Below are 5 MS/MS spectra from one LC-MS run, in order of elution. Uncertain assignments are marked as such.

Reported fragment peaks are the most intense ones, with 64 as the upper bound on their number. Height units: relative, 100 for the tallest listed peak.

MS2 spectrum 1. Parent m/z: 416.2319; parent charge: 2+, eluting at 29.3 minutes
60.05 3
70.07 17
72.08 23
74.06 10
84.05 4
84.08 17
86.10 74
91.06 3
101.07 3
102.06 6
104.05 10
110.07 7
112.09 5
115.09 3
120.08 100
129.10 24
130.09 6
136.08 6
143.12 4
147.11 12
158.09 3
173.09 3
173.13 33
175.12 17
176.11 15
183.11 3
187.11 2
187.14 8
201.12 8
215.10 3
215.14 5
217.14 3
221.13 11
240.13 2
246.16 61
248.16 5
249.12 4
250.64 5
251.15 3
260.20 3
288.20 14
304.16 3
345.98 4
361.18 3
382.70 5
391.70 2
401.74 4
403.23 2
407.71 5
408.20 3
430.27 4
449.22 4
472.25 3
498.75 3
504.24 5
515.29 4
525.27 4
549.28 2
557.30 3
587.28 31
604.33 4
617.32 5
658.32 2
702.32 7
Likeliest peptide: LTIAEER
Match confidence: 0.25
Also possible: nothing close
Precursor neutral mass: 830.449 Da
Ions assigned: 175.12 y1 | 304.16 y2 | 504.24 y4 | 617.32 y5 | 215.14 b2 | 158.09 y1-NH3 | 187.14 a2 | 407.71 p-NH3^2+ | 74.06 imm T | 84.05 imm E-H2O | 86.10 imm L/I | 102.06 imm E | 112.09 imm R-NH3

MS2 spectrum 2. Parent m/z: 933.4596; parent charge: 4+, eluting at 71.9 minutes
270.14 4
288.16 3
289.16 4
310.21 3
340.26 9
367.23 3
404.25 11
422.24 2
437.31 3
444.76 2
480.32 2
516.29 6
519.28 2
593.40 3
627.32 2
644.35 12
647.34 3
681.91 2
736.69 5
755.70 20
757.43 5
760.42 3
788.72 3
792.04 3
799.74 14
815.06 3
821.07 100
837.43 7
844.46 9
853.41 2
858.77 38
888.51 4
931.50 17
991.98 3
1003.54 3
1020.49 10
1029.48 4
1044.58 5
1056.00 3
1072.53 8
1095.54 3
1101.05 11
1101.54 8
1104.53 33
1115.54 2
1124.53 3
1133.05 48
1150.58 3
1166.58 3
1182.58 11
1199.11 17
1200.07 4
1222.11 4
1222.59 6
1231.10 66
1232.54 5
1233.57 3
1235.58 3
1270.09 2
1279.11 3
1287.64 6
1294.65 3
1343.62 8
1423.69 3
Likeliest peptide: none found
Precursor neutral mass: 3729.809 Da
Some peaks fit a peptide that may have been co-isolated: LILPVGPAGGNQM[+15.9949]LEQYDKLQDGSIK [z=3] - 340.26 b3 | 404.25 y4 | 437.31 b4 | 519.28 y5 | 593.40 b6 | 647.34 y6 | 760.42 y7 | 888.51 y8 | 1003.54 y9

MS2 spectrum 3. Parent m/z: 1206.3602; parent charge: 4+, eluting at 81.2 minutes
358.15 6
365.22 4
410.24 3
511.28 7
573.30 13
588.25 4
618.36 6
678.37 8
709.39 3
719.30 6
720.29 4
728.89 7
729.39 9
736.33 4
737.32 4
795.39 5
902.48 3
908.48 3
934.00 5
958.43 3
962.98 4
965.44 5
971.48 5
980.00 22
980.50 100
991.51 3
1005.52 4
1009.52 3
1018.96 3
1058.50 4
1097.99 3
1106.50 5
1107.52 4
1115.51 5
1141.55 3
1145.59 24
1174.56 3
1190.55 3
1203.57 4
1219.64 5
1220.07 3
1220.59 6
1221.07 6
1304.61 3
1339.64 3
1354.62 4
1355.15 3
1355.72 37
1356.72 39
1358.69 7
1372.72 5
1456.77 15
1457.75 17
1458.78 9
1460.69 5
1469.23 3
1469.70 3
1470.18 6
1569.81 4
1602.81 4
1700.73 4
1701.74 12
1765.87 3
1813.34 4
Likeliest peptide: no confident match
Precursor neutral mass: 4821.412 Da

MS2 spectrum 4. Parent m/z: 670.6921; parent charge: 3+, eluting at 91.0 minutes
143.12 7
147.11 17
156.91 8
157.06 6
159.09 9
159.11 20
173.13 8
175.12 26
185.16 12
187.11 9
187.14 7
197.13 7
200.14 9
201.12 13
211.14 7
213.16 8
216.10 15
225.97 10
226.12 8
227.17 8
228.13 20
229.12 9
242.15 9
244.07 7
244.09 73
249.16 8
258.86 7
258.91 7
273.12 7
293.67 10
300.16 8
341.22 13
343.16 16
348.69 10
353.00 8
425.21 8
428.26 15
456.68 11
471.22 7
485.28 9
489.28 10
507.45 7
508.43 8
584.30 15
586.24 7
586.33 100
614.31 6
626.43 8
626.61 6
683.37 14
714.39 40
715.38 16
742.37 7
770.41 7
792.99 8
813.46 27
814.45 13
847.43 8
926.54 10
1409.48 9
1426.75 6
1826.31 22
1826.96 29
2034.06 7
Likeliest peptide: unassigned
Precursor neutral mass: 2009.054 Da

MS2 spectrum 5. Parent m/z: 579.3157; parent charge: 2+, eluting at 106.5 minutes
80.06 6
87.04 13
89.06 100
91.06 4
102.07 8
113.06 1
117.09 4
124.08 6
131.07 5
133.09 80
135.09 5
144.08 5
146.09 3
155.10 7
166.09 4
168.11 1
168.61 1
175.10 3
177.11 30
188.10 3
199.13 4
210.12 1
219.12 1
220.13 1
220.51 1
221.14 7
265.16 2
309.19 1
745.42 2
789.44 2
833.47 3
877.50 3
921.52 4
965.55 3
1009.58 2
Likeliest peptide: unknown
Precursor neutral mass: 1156.617 Da

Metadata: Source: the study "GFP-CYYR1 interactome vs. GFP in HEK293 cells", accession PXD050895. Material from Homo sapiens was analysed. The study asks which proteins interact with the previously uncharacterised protein CYYR1. HEK293 cells were transfected with GFP-CYYR1 or GFP alone, and lysates were purified on GFP-Trap resin and compared by label-free quantitative proteomics, with five biological replicates per condition. Sample details: strain: HEK293; material: cell lysate; extract: GFP-Trap affinity pull-down. Cleaved with trypsin. Run on Q Exactive HF-X, fragmented with HCD.